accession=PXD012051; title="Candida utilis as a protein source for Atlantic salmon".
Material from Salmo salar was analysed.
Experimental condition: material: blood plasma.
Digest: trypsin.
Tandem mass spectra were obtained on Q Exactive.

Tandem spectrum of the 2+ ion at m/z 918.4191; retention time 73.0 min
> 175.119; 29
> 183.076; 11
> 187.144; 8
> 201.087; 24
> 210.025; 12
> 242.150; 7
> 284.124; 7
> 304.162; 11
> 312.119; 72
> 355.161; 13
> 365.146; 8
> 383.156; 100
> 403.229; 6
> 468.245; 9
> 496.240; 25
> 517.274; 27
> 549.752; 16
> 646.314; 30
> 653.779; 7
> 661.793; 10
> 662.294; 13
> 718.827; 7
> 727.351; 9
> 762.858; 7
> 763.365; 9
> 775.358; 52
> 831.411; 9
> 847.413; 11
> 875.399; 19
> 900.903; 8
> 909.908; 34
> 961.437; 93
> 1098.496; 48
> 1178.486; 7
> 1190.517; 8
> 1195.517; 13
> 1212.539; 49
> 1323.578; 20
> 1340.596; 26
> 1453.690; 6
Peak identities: y1 175.119, b2 183.076, AE internal 201.087, LQ internal 242.150, a3 284.124, y2 304.162, b3 312.119, a4 355.161, b4-H2O 365.146, b4 383.156, y3 403.229, a5 468.245, b5 496.240, y4 517.274, y8^2+ 549.752, y5 646.314, y10-H2O^2+ 661.793, y10-NH3^2+ 662.294, y11-NH3^2+ 718.827, y11^2+ 727.351, y12^2+ 762.858, y12^2+ M+1 763.365, y6 775.358, b8 875.399, precursor-NH3^2+ 909.908, y7 961.437, y8 1098.496, b10 1190.517, y9-NH3 1195.517, y9 1212.539, y10-NH3 1323.578, y10 1340.596, y11 1453.690
Shortlist: {"[Gln->pyro-Glu]-QAEALQNHWEENVER": "99%"}
Chemical formula: C78H114N24O28 | Monoisotopic mass: 1834.8234 Da | Intensity explained: 93% | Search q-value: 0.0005 | Measured neutral mass: 1834.824 Da